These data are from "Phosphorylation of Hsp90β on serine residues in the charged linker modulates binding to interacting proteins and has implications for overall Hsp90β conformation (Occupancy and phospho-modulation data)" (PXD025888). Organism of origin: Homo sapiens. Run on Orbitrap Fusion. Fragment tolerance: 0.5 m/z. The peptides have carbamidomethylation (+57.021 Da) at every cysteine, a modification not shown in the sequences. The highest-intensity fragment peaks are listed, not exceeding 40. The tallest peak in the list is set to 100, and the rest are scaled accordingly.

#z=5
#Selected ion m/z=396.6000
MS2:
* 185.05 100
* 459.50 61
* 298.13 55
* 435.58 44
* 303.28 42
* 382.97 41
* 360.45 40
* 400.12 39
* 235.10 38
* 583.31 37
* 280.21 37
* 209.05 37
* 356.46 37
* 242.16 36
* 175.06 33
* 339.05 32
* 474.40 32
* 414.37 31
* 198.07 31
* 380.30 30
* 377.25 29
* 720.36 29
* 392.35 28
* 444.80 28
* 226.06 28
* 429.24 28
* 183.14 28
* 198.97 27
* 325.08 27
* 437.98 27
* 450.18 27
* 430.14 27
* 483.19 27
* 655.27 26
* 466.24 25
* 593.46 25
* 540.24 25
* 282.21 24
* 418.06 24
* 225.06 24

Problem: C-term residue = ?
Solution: That is arginine (R).

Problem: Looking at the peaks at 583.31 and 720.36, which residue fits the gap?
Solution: Taking the difference yields 137.05, in agreement with histidine (H), residue mass 137.06.

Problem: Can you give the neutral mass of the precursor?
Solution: The neutral mass is 1977.964 Da, from (m/z − 1.00728) × 5.

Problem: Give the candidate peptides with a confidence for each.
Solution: TNEQSPHSQIHHSTPIR(+10) [99%]

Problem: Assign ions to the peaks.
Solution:
185.05	y(1)
298.13	y(2)
583.31	y(5)
280.21	y(2)-H2O
198.07	b(2)-H2O or y(3) 2+
377.25	y(3)-H2O
720.36	y(6)
429.24	y(7) 2+
593.46	y(10) 2+

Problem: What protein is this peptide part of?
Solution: DNA-binding protein SATB2 (SATB2, Q9UPW6), residues 267 to 283.

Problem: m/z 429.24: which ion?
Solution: m/z 429.24: y(7) 2+, the last 7 residues (HHSTPIR), charge 2+.